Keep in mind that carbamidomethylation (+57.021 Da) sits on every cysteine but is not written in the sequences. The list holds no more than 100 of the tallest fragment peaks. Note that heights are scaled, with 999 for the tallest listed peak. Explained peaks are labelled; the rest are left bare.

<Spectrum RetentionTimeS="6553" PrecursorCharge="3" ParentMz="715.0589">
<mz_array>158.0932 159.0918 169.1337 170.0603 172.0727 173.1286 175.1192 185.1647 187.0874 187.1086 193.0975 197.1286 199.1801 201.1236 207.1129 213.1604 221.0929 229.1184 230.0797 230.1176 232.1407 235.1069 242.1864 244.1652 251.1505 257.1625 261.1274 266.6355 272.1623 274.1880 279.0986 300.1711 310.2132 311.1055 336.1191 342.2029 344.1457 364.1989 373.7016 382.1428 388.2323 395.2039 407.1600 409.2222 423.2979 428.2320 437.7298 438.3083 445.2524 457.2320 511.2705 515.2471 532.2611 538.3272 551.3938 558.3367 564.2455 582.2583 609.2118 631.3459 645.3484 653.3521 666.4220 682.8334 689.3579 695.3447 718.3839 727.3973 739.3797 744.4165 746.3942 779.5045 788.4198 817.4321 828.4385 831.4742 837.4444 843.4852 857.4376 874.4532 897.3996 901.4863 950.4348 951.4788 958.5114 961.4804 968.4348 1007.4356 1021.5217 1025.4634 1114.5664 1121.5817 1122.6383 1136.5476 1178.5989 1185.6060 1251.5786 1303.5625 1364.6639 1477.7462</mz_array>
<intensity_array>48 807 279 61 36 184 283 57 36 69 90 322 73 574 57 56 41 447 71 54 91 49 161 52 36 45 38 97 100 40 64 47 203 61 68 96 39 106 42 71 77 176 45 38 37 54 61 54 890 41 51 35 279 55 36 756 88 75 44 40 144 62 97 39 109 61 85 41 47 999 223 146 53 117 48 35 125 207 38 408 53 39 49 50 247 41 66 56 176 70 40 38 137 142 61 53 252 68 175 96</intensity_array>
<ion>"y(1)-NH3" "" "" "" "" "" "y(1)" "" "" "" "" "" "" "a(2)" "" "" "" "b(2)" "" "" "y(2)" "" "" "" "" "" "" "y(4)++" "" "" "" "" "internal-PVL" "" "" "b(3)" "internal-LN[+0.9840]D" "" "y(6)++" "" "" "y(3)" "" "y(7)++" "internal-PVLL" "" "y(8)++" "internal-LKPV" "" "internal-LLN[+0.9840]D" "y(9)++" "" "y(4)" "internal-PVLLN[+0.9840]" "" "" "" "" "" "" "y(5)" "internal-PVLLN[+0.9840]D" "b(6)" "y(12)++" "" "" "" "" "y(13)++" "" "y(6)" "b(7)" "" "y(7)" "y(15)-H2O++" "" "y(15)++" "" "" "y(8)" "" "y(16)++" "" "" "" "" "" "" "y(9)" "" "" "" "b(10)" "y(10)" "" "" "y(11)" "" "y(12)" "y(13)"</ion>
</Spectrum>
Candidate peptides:
1. DLLKPVLLN[+0.9840]DFGATLHYGR: 99%
Modifications: deamidation on N9
Formula: C99H155N25O28
Calculated mass: 2142.1473 Da
Share of listed intensity explained: 40%
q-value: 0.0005
Protein match: Gephyrin (BmGphn, A0A2Z6BY24)
Location: 456-474
Organism: Bombyx mori
Neutral mass: 2142.155 Da
Residues the ladder does not order: D1-L2, P5-V6

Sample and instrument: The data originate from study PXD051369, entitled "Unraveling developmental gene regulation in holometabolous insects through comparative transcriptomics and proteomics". The sample comes from Bombyx mori. Sample details: material: whole animal; time: egg, freshly laid (white); stage: egg. Protease for the digest: trypsin. Instrument = Orbitrap Exploris 480; fragmentation = HCD.